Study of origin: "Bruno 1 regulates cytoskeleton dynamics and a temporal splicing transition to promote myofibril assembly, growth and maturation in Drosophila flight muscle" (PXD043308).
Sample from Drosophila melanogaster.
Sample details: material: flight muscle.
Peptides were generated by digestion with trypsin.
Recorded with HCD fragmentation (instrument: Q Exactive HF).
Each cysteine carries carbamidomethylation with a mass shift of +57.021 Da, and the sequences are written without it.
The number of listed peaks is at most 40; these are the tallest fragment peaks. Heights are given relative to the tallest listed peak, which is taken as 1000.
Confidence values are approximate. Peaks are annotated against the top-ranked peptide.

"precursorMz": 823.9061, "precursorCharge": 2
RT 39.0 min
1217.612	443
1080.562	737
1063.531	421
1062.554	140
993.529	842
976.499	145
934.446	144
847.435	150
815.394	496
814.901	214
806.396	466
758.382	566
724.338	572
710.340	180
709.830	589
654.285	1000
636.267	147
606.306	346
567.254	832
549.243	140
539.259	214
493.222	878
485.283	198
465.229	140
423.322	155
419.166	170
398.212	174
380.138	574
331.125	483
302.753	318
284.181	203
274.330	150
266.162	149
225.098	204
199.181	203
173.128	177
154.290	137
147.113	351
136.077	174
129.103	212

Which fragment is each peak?
y1 +K at 147.113, y3 +NH at 398.212, y8 at 993.529, y9 +S at 1080.562, y10 +H at 1217.612, b4 at 331.125, b6 +VH at 567.254, b7 +S at 654.285, b11 at 1063.531, y1-H2O at 129.103, y2-H2O at 266.162, y8-NH3 at 976.499, y9-H2O at 1062.554, b6-H2O at 549.243, a6 at 539.259, p-H2O²⁺ at 814.901, p-NH3²⁺ at 815.394, internal HS at 225.098

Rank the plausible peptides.
SGGEVHSPAQLWNHK (99%)